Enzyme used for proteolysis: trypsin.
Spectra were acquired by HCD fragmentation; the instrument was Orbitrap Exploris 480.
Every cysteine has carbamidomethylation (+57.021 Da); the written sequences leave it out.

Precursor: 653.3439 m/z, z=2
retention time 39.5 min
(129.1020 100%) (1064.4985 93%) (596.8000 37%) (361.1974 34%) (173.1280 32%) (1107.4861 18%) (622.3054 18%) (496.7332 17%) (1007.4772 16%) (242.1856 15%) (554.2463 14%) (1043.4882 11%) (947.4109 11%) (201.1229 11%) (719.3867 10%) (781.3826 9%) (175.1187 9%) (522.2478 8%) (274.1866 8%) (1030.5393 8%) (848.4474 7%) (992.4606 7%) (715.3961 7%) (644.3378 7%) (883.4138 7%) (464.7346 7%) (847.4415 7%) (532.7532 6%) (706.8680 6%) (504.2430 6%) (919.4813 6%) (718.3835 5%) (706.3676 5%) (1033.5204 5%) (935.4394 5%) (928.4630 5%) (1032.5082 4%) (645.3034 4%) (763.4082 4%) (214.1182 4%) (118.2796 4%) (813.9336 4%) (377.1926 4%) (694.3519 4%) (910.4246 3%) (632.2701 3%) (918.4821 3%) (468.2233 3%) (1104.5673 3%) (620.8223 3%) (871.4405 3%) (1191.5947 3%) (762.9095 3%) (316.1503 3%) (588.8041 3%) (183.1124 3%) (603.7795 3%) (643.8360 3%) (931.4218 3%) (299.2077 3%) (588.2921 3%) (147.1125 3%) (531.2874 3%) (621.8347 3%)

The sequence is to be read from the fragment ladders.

Precursor record: m/z 653.3439 | charge 2+ | neutral mass 1304.673 Da.

Reading from the C-terminal end, the y series starts at water plus a proton (19.018):
y1 175.1187: +156.1009 = R
y2 274.1866: +99.0679 = V
y4 531.2874: +257.1008 = a gap that fits A + W, or C(+57.02) + P, or E + Q (order open)
y5 694.3519: +163.0645 = Y
y6 781.3826: +87.0307 = S
y7 910.4246: +129.0420 = E
y8 1007.4772: +97.0526 = P
y9 1064.4985: +57.0213 = G
The gap from the last y ion to the whole peptide (MH+) is 241.18, which corresponds to a gap that fits K + L/I (order open)

b series read N-terminus first; origin at a proton (1.007):
b2 242.1856: +241.1783 = a gap that fits K + L/I (order open)
b3 299.2077: +57.0221 = G

So far the sequence reads (241.1783 Da)GPESY(257.1008 Da)VR, with masses in place of the unread parts.

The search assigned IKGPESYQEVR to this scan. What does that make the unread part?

IK weighs 241.179, for the gap of 241.1783.
QE weighs 257.101, for the gap of 257.1008.
The peptide's calculated mass is 1304.672 Da.

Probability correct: 0.99
Ion assignments: y1 175.1187; y2 274.1866; y4 531.2874; y5 694.3519; y6 781.3826; y7 910.4246; y8 1007.4772; y8(2+) 504.2430; y9 1064.4985; y9(2+) 532.7532; y10(2+) 596.8000; b2 242.1856; b3 299.2077; y10-17(2+) 588.2921; precursor-18(2+) 644.3378